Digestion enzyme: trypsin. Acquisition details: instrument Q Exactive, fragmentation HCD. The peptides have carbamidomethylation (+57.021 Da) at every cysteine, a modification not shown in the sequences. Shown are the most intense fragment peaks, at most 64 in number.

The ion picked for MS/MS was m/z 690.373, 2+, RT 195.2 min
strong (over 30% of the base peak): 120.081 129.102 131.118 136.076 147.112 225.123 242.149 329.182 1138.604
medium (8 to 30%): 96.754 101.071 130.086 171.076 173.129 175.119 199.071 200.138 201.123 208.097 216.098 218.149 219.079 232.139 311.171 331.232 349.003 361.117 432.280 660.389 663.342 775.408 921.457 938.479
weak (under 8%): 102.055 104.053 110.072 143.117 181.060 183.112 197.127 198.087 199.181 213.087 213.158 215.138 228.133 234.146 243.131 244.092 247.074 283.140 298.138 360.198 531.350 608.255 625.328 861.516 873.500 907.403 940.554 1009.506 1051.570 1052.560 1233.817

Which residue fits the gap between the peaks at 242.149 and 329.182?
The spacing comes out at 87.033. That corresponds to serine (S), residue mass 87.032.

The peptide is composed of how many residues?
Peptide length = 12 residues.

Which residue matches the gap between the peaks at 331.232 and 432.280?
Gap of 101.048 observed, consistent with residue mass 101.048 for threonine (T).

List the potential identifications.
LQSLYDEVTIAK
Confidence: 99%
Could also be: nothing close

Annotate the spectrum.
{"242.15": "b2", "1138.60": "y10", "225.12": "b2-NH3", "129.10": "y1-H2O", "136.08": "Y immonium", "147.11": "y1", "329.18": "b3", "938.48": "y8", "311.17": "b3-H2O", "218.15": "y2", "101.07": "Q immonium", "775.41": "y7", "130.09": "y1-NH3", "216.10": "QS internal", "200.14": "y2-H2O", "432.28": "y4", "201.12": "y2-NH3", "921.46": "y8-NH3", "331.23": "y3", "660.39": "y6", "215.14": "TI internal", "531.35": "y5", "197.13": "TI-H2O internal", "102.06": "E immonium", "198.09": "QS-H2O internal", "1051.57": "y9"}

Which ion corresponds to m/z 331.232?
The peak at m/z 331.232 is assigned to y3, which represents the last 3 residues (IAK), charge 1+.

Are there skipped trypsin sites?
Count: 0.

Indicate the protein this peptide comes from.
ER membrane protein complex subunit 1 (TRIADDRAFT_37902, B3S0A1, Trichoplax adhaerens), residues 58 to 69.

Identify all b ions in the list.
b2 and b3.